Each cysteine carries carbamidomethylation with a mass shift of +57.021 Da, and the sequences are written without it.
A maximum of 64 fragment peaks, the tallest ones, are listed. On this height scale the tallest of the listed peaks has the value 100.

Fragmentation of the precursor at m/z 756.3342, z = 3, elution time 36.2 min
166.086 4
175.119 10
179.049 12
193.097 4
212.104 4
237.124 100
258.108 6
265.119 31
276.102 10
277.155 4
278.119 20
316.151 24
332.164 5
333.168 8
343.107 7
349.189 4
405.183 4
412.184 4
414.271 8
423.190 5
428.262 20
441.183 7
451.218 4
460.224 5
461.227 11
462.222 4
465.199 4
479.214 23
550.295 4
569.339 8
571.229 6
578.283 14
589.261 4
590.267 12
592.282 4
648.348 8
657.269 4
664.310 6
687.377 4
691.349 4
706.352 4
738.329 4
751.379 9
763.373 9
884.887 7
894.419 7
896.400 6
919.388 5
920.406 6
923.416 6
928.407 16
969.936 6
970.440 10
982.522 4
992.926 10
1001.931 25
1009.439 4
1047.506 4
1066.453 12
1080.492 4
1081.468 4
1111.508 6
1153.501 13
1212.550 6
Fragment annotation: 175.12 = y1 +R; 751.38 = y7; 923.42 = y9 +GD; 462.22 = y9^2; 1111.51 = y11 +ST; 1212.55 = y12 +T; 884.89 = y17^2; 928.41 = y18^2 +S; 1001.93 = y19^2 +F; 265.12 = b2 +TY; 412.18 = b3 +F; 687.38 = y7-CH4SO; 1047.51 = y11-CH4SO; 896.40 = y18-CH4SO^2; 919.39 = y18-H2O^2; 969.94 = y19-CH4SO^2; 992.93 = y19-H2O^2; 237.12 = a2; 970.44 = y19-CH4SO^2 13C
Sequence: TYFSCTSAHTSTGDGTAM[Oxidation]VTR (probable, 90%)
Modified residues: oxidation on M18 | Chemical formula: C92H143N27O36S2 | Explained intensity: 44% | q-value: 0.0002 | Observed mass: 2265.981 Da

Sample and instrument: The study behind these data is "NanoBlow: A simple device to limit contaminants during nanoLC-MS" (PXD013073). Source organism: Mus musculus. Sample conditions: material: brain tryptic digest; dose: 100 ng peptide injected. Peptides were generated by digestion with trypsin. Recorded with HCD fragmentation (instrument: Q Exactive).